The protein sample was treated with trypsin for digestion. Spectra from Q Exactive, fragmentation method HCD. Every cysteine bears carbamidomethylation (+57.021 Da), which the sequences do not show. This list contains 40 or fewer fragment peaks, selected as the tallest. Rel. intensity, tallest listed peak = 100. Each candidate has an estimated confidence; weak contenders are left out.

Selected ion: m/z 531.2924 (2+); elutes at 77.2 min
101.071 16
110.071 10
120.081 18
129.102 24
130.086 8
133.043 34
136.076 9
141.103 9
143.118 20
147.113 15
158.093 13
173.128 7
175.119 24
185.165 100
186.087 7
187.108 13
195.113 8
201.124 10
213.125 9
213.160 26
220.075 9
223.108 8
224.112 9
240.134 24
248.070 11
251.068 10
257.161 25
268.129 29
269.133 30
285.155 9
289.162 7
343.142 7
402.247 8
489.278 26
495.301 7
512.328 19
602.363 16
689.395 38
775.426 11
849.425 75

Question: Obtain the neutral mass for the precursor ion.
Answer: 1060.570 Da, i.e. (m/z − 1.00728) × 2.

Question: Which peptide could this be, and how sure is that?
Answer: LVCSLSLNR
Estimated confidence: high, 99%
Alternative assignments: none in contention

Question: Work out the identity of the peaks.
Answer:
175.12 y1
289.16 y2
402.25 y3
489.28 y4
602.36 y5
689.40 y6
849.43 y7
213.16 b2
158.09 y1-NH3
185.17 a2
173.13 internal SL-CO
201.12 internal SL
220.08 internal CS-CO
248.07 internal CS
133.04 imm. C(cam)

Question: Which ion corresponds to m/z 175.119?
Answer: Ion: y1. m/z: 175.119. Corresponds to the last residue (R), charge 1+.

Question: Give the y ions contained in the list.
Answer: y1, y2, y3, y4, y5, y6 and y7.

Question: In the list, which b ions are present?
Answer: b2.

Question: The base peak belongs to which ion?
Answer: Identity of m/z 185.165: a2 - the first 2 residues (LV), charge 1+, minus CO.